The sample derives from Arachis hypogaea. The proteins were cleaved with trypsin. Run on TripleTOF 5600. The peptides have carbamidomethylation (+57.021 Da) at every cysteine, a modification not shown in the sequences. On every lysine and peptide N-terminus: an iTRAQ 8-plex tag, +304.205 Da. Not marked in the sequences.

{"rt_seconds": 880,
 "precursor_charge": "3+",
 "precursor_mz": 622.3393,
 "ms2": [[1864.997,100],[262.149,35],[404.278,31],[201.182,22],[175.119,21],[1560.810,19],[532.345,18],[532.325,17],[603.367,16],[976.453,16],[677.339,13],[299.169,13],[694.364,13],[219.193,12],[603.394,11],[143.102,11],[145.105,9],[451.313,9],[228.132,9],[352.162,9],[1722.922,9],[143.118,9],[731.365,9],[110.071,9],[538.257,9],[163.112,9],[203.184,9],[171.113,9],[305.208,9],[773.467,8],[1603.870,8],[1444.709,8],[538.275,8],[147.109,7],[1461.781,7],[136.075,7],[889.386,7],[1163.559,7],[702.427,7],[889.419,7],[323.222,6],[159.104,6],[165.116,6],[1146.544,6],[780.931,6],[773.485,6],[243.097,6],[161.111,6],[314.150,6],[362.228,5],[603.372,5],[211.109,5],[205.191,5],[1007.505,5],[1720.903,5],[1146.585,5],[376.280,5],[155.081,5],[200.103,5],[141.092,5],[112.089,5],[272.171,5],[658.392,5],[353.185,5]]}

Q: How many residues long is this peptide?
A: A total of 14 residues.

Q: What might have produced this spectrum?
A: VQAVAVSPDRFESR (prob. 0.99)

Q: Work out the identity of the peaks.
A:
- 1864.997: parent
- 262.149: y2
- 404.278: b1
- 175.119: y1
- 532.345: b2
- 976.453: y8-NH3
- 677.339: y5-NH3
- 299.169: QAV internal
- 694.364: y5
- 731.365: y13++
- 538.257: y4
- 1603.870: b12
- 1444.709: y13-NH3
- 1163.559: y10
- 702.427: b4
- 889.419: y7-NH3
- 1146.544: y10-NH3
- 773.485: b5
- 603.372: b3
- 376.280: a1

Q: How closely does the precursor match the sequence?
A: Compared with the calculated m/z (622.3443), the error amounts to -8.0 ppm.

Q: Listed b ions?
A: b1, b2, b3, b4, b5 and b12.

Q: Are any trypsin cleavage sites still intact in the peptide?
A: 1 left uncut: after R10.